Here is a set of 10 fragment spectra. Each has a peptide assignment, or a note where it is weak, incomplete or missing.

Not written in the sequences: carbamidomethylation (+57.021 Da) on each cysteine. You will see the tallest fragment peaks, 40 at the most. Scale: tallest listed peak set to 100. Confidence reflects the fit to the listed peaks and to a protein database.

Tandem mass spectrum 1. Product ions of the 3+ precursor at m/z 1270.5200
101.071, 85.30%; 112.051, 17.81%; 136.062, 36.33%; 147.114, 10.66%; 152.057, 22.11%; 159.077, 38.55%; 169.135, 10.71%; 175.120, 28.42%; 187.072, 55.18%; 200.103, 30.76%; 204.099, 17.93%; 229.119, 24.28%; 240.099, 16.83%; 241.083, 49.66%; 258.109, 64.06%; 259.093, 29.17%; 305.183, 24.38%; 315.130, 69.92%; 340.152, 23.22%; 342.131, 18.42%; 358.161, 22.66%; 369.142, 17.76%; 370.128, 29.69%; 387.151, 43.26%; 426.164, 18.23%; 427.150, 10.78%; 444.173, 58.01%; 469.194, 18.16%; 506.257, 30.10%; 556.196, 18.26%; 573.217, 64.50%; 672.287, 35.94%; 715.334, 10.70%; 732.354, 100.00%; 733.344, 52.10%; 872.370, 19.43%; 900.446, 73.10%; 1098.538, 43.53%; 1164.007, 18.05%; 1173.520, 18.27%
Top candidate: DAQEEVEAPVPEDSHNADETAGS(ph)AT(ph)PTPAPESNGTK picked at isotope +1
Confidence: very low
Also possible: DAQEEVEAPVPEDSHNADET(ph)AGSAT(ph)PTPAPESNGTK picked at isotope +1, very low; DAQEEVEAPVPEDS(ph)HNADETAGSAT(ph)PTPAPESNGTK picked at isotope +1, very low; DAQEEVEAPVPEDS(ph)HNADETAGS(ph)ATPTPAPESNGTK picked at isotope +1, very low
These differ only in where the modification sits.
Peaks accounted for for the first candidate:
101.07  immonium Q
147.11  y1
159.08  a2
187.07  b2
200.10  internal-AQ
229.12  internal-EV
240.10  internal-QE-H2O
241.08  internal-EE-H2O
258.11  internal-QE
259.09  internal-EE
305.18  y3
315.13  b3
340.15  internal-EEV-H2O
342.13  internal-PED
358.16  internal-EEV
369.14  internal-QEE-H2O
387.15  internal-QEE
426.16  b4-H2O
427.15  b4-NH3
444.17  b4
506.26  y5
556.20  b5-NH3
573.22  b5
672.29  b6
715.33  y7-NH3
732.35  y7
872.37  b8
900.45  y9
1098.54  y11

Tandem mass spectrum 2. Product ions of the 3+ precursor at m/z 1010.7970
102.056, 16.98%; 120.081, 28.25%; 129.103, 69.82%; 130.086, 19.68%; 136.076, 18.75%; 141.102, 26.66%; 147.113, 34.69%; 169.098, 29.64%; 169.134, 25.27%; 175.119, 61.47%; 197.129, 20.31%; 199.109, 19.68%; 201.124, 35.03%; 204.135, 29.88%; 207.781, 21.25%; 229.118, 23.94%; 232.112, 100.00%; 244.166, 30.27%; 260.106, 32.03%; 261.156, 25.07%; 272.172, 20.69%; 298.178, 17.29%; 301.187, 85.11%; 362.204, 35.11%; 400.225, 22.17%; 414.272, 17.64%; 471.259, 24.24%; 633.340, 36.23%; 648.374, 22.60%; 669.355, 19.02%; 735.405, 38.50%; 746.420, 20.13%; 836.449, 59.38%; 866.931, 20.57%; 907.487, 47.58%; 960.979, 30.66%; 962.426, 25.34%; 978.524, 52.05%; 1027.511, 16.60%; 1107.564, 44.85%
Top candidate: AKEAAPTPVTS(ph)EDSETEVEAATSTASLTR picked at isotope +1
Confidence: very low
Also possible: AKEAAPTPVTSEDSET(ph)EVEAATSTASLTR picked at isotope +1, very low; AKEAAPTPVTSEDS(ph)ETEVEAATSTASLTR picked at isotope +1, very low; AKEAAPTPVT(ph)SEDSETEVEAATSTASLTR picked at isotope +1, very low
These differ only in where the modification sits.
Peaks accounted for for the first candidate:
102.06  immonium E
175.12  y1
298.18  internal-TPV
301.19  a3
400.23  b4
471.26  b5
648.37  y6
669.36  b7
735.41  y7
836.45  y8
907.49  y9
978.52  y10
1107.56  y11

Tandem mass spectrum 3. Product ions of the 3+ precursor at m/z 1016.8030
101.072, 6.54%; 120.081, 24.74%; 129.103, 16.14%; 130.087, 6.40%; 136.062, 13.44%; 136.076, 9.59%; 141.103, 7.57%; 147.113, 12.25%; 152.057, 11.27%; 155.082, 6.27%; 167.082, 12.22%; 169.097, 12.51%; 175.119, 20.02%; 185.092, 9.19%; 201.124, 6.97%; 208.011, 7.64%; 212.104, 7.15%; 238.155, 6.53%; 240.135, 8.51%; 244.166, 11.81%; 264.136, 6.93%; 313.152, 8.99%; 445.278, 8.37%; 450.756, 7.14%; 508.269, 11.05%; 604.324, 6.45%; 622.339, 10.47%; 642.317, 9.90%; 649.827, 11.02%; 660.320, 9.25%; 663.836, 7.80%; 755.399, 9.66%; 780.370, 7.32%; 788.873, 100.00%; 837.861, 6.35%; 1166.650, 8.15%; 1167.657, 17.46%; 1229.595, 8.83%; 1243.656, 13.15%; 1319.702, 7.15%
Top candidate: ASPSRPNSTYVS(ph)PPTT(ph)PGTGQSSAINALK picked at isotope +2
Confidence: very low
Also possible: AS(ph)PSRPNSTYVSPPTT(ph)PGTGQSSAINALK picked at isotope +2, very low
These differ only in where the modification sits.
Peaks accounted for for the first candidate:
101.07  immonium Q
129.10  y1-H2O
130.09  y1-NH3
136.08  immonium Y
147.11  y1
445.28  y4
622.34  y13²⁺
663.84  b13-H3PO4²⁺
780.37  b8-NH3
1229.60  b12-H3PO4
1243.66  y13

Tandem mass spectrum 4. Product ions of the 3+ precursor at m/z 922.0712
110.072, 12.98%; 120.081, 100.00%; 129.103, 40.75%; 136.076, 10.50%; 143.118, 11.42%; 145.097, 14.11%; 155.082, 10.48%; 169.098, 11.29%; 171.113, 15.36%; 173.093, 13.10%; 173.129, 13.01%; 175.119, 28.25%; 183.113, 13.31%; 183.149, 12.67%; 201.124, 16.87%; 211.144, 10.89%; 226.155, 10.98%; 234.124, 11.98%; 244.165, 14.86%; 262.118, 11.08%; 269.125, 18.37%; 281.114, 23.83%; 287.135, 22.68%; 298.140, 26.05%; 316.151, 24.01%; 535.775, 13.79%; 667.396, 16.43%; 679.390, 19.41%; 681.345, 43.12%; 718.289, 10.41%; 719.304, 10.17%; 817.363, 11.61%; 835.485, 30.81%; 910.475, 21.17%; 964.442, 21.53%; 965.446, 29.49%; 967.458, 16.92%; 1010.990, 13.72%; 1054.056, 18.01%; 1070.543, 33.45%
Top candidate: TANFLS(ph)GSSRPQS(ph)SGGFGAIPTNHGR picked at isotope +1
Confidence: very low
Also possible: TANFLS(ph)GSSRPQSS(ph)GGFGAIPTNHGR picked at isotope +1, very low; TANFLSGSSRPQS(ph)S(ph)GGFGAIPTNHGR picked at isotope +1, very low; TANFLS(ph)GSS(ph)RPQSSGGFGAIPTNHGR picked at isotope +1, very low
These differ only in where the modification sits.
Peaks accounted for for the first candidate:
110.07  immonium H
120.08  immonium F
145.10  a2
155.08  b2-H2O
173.09  b2
175.12  y1
262.12  internal-GGF
269.13  b3-H2O
287.14  b3
681.35  y6
719.30  y14²⁺

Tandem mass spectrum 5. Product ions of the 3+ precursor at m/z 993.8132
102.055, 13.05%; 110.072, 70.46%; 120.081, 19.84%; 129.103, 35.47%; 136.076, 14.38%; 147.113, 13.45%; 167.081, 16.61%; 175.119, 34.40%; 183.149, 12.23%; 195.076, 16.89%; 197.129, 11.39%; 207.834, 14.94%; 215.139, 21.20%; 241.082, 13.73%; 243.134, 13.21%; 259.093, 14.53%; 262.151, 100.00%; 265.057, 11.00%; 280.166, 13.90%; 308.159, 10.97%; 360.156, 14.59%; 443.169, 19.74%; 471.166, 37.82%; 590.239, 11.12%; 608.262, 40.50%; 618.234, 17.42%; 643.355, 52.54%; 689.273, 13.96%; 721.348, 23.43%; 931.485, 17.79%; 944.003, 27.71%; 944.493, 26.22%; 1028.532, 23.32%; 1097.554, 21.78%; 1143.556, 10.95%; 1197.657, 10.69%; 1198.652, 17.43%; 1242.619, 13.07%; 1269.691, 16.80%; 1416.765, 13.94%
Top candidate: KLETGLEEDQVIIEDAPSPIIGS(ph)SN(deam)SR picked at isotope +1
Confidence: low
Peaks accounted for:
102.06  immonium E
175.12  y1
262.15  y2
360.16  y3-NH3
1097.55  y11-H3PO4
1143.56  b10
1242.62  b11

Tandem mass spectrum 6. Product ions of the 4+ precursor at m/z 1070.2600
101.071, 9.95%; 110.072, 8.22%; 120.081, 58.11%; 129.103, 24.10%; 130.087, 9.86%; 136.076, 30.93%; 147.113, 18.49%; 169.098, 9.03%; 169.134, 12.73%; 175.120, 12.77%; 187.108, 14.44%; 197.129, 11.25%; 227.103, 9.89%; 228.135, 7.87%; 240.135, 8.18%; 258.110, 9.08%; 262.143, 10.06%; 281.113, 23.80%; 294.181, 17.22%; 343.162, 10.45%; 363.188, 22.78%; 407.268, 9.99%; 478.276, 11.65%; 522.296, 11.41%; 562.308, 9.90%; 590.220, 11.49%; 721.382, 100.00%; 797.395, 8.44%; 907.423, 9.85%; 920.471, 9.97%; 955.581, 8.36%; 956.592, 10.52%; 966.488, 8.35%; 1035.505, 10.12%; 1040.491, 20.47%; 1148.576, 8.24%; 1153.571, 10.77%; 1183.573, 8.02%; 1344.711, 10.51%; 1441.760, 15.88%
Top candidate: DVQESTSM(ox)VPNS(ph)PAIPSHIQTENYIPPVLDASSQAITDK picked at isotope +2
Confidence: very low
Also possible: DVQES(ph)TSM(ox)VPNSPAIPSHIQTENYIPPVLDASSQAITDK picked at isotope +2, very low; DVQESTS(ph)M(ox)VPNSPAIPSHIQTENYIPPVLDASSQAITDK picked at isotope +2, very low; DVQESTSM(ox)VPNSPAIPS(ph)HIQTENYIPPVLDASSQAITDK picked at isotope +2, very low
These differ only in where the modification sits.
Peaks accounted for for the first candidate:
101.07  immonium Q
110.07  immonium H
129.10  y1-H2O
130.09  y1-NH3
136.08  immonium Y
147.11  y1
169.10  internal-PA
169.13  internal-VP-CO
187.11  a2
197.13  internal-VP
228.14  internal-VQ
258.11  internal-QE
262.14  y2
294.18  internal-PPV
343.16  b3
363.19  y3
407.27  internal-IPPV
522.30  internal-PPVLD
721.38  y14²⁺
920.47  y9
1035.51  y10
1148.58  y11
1344.71  y13
1441.76  y14

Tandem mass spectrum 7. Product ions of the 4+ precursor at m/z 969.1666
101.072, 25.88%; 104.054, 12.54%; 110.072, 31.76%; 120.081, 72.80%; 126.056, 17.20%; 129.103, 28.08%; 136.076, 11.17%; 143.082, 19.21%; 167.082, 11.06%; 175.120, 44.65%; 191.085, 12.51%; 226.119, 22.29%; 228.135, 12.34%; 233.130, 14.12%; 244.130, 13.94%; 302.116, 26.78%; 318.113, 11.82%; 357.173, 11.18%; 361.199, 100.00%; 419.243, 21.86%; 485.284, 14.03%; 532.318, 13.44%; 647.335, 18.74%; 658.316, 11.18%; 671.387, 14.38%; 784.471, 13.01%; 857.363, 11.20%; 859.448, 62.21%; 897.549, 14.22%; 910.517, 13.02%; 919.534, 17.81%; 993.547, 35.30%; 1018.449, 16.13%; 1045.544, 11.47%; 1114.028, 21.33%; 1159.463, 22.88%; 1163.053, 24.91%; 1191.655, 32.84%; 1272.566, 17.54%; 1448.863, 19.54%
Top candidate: S(ph)MTMPARDDMGFQPPPQNFMHQSDSVPYNGPVGR picked at isotope +2
Confidence: very low
Also possible: SMT(ph)MPARDDMGFQPPPQNFMHQSDSVPYNGPVGR picked at isotope +2, very low
These differ only in where the modification sits.
Peaks accounted for for the first candidate:
101.07  immonium Q
104.05  immonium M
110.07  immonium H
120.08  immonium F
136.08  immonium Y
175.12  y1
302.12  b3-H3PO4
485.28  y5
859.45  y8
1045.54  y10
1114.03  y20²⁺

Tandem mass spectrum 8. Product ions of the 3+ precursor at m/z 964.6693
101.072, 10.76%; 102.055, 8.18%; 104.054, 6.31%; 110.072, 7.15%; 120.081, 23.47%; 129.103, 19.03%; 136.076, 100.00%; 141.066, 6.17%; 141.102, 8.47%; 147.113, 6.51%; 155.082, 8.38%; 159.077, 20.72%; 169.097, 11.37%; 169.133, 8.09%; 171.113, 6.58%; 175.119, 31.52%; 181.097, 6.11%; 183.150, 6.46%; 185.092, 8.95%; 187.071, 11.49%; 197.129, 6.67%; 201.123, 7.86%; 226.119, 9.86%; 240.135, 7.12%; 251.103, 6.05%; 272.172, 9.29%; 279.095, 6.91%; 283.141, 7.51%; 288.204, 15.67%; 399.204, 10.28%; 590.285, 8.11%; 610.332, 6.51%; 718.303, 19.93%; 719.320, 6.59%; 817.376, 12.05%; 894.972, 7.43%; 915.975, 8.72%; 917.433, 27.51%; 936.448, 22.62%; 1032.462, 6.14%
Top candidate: DAYDDDDEDNMS(ph)TYEDPTEMFHR picked at isotope +1
Confidence: very low
Also possible: DAYDDDDEDNMSTY(ph)EDPTEMFHR picked at isotope +1, very low; DAYDDDDEDNMST(ph)YEDPTEMFHR picked at isotope +1, very low; DAY(ph)DDDDEDNMSTYEDPTEMFHR picked at isotope +1, very low
These differ only in where the modification sits.
Peaks accounted for for the first candidate:
102.06  immonium E
104.05  immonium M
110.07  immonium H
120.08  immonium F
136.08  immonium Y
159.08  a2
175.12  y1
187.07  b2
251.10  internal-YD-CO
279.10  internal-YD
590.29  y4
719.32  y5
917.43  y7
1032.46  y8

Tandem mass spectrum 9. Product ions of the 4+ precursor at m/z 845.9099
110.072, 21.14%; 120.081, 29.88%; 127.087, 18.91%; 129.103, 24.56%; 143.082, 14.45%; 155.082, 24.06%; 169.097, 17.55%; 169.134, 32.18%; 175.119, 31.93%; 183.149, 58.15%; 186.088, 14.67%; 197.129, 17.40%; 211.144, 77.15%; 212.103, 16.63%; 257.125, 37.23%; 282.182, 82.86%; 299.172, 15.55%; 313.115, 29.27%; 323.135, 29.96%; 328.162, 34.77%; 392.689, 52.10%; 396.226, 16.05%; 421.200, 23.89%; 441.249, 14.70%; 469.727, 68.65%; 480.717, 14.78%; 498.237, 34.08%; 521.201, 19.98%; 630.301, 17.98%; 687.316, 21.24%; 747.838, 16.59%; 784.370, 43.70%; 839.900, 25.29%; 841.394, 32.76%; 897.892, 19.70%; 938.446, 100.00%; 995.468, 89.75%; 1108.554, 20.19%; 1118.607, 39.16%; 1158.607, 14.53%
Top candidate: no peptide assigned

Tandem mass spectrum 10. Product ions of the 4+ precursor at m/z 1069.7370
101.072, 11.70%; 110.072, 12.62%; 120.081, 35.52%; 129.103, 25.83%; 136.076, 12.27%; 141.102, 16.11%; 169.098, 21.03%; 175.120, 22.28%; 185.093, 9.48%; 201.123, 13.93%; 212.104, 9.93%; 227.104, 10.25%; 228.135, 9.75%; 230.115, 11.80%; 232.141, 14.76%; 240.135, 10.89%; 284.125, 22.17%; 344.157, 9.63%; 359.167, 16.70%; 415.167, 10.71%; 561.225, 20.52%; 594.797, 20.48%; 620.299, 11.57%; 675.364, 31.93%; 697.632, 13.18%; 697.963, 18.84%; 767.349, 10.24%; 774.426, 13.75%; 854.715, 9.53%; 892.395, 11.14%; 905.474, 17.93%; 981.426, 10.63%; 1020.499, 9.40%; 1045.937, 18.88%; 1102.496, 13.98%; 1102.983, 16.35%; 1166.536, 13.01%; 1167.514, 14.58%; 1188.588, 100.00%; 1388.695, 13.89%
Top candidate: RSDSDAAS(ph)RGPPTHDENGEEIQTQNISIPADMVGCIIGR picked at isotope +2
Confidence: low
Also possible: RSDSDAASRGPPT(ph)HDENGEEIQTQNISIPADMVGCIIGR picked at isotope +2, very low; RSDS(ph)DAASRGPPTHDENGEEIQTQNISIPADMVGCIIGR picked at isotope +2, very low
These differ only in where the modification sits.
Peaks accounted for for the first candidate:
101.07  immonium Q
110.07  immonium H
141.10  internal-PA-CO
169.10  internal-PA
175.12  y1
201.12  internal-IS
212.10  internal-QT-H2O
228.14  internal-NI
230.12  internal-QT
232.14  y2
284.13  internal-PAD
344.16  internal-TQN
359.17  b3
415.17  internal-PADM
561.23  b5
594.80  y11²⁺
675.36  y6
774.43  y7
905.47  y8
981.43  b19-H3PO4²⁺
1020.50  y9
1045.94  b20-H3PO4²⁺
1102.50  b21-H3PO4²⁺
1166.54  b22-H3PO4²⁺
1167.51  b32³⁺
1188.59  y11
1388.70  y13

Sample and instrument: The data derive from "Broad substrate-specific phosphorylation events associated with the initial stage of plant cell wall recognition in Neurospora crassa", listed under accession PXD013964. The sample is from Neurospora crassa. enzyme=trypsin. The instrument was Q Exactive.